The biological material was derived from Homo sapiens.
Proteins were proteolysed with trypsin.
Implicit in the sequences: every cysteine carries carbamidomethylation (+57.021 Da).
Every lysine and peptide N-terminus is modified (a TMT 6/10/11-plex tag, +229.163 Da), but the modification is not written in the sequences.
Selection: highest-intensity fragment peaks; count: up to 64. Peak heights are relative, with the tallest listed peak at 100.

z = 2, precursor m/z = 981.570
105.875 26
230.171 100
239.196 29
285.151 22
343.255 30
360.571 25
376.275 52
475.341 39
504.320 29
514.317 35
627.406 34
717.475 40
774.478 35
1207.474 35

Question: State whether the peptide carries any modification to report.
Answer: Negative.

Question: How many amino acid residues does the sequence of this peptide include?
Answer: 13 residues in total.

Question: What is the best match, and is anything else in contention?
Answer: LGNLFLNEDLEVK
Confidence: confident, 99%

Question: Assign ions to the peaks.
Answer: 376.275 = y1; 475.341 = y2; 717.475 = y4; 343.255 = b1; 514.317 = b3; 627.406 = b4; 774.478 = b5; 230.171 = cleaved tag